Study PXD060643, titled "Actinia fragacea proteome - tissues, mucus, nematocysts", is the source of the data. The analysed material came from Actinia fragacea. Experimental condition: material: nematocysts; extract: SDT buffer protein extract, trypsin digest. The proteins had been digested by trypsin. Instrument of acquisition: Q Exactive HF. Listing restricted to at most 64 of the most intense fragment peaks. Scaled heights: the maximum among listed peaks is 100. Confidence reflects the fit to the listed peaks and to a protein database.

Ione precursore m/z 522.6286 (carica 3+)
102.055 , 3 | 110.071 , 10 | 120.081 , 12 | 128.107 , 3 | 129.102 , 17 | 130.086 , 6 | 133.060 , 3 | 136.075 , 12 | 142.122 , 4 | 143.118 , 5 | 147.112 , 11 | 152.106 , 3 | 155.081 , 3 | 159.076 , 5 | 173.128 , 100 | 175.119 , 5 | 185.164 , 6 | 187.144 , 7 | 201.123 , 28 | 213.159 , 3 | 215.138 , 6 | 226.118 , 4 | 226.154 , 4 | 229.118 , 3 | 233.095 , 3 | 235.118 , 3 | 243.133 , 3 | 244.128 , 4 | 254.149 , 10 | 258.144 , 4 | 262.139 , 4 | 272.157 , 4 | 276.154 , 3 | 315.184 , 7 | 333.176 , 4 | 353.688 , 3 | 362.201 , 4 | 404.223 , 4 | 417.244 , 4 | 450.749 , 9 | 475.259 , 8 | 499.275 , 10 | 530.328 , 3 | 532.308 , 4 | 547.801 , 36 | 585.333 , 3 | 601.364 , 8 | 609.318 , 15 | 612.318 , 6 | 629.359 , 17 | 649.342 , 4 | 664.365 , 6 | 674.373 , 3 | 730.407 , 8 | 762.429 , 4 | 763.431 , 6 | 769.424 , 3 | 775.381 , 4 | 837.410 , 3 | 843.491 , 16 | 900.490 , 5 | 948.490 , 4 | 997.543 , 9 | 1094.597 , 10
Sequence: SLGTLPPHVFAIADK (prob. 0.99)
Modifications: none | From protein: Unconventional myosin-VI-like isoform X1 (LOC116306798, A0A6P8J413) | Measured neutral mass: 1564.864 Da | Order taken from the database: S1-L2, T4-L5, F10-I12
Peak identities:
  110.07 immonium H
  120.08 immonium F
  129.10 y1-H2O+
  130.09 y1-NH3+
  147.11 y1+
  159.08 internal-GT
  173.13 a2+
  187.14 internal-TL-CO
  201.12 b2+
  215.14 internal-TL
  235.12 internal-PH
  244.13 y2-H2O+
  254.15 internal-LGT-H2O
  258.14 b3+
  262.14 y2+
  272.16 internal-LGT
  333.18 y3+
  450.75 y8++
  499.28 y9++
  547.80 y10++
  649.34 internal-PPHVFA
  664.37 y6+
  674.37 y13-H2O++
  763.43 y7+
  900.49 y8+
  997.54 y9+
  1094.60 y10+